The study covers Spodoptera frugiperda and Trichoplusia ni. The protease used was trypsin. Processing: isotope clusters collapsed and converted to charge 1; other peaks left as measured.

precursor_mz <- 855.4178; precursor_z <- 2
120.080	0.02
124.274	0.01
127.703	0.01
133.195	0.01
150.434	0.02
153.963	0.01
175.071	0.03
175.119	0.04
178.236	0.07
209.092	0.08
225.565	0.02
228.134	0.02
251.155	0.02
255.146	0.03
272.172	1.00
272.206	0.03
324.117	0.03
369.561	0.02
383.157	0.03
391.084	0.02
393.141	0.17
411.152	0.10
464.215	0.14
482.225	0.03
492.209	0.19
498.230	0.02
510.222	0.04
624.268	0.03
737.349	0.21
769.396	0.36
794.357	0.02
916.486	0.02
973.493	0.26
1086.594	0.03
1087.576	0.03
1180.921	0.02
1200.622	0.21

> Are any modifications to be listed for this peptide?
Yes. Mods: cyclisation to pyroglutamate on the N-terminus.

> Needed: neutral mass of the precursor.
Multiplying (m/z − 1.00728) by 2 gives a neutral mass of 1708.821 Da.

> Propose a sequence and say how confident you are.
[Gln->pyro-Glu]-QPDSVNLGFPVWDPR
P(correct): 0.99

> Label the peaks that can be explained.
120.08 [immonium F]; 175.12 [y1]; 209.09 [b2]; 228.13 [int. NL]; 255.15 [y2-NH3]; 272.17 [y2]; 324.12 [b3]; 383.16 [a4]; 393.14 [b4-H2O]; 411.15 [b4]; 482.23 [a5]; 492.21 [b5-H2O]; 510.22 [b5]; 624.27 [b6]; 737.35 [b7]; 769.40 [y6]; 794.36 [b8]; 973.49 [y8]; 1086.59 [y9]; 1200.62 [y10]

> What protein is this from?
Poly(A) polymerase (LOC118276645, A0A2H1VVS6, Spodoptera frugiperda), residues 305 to 319; the same sequence is also encoded elsewhere (other genes: 1).